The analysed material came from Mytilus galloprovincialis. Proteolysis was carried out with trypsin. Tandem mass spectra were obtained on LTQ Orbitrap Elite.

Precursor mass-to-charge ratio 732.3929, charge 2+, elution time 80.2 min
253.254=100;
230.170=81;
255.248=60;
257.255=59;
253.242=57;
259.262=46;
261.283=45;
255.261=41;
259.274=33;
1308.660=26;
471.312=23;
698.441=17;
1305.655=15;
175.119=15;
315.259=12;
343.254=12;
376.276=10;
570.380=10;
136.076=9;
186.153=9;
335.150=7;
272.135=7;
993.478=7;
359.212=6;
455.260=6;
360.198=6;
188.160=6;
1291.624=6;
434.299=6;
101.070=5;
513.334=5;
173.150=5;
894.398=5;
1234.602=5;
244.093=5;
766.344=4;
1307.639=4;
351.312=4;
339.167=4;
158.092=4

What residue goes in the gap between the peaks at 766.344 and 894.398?
Peak-to-peak difference 128.054; matches glutamine (Q), residue mass 128.059.

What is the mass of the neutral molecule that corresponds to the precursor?
M = (m/z − 1.00728) × 2 = 1462.771 Da.

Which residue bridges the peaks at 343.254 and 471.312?
The observed gap, 128.058, agrees with the residue mass of glutamine (Q), 128.059.

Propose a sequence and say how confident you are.
[+229.1629]-LQVQYNEANR (0.99)

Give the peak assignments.
y1 175.12, y3 360.20, y6 766.34, y7 894.40, y8 993.48, b1 343.25, b2 471.31, b3 570.38, b4 698.44, y1-NH3 158.09, y2-NH3 272.14, a1 315.26, Imm-Q 101.07, Imm-Y 136.08, tag ion 230.17

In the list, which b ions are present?
b1, b2, b3 and b4.

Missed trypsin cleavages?
No.

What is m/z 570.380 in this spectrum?
m/z 570.380 is identified as b3, representing the first 3 residues (LQV), charge 1+.

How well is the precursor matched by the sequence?
Expected m/z 732.3938; deviation -1.3 ppm.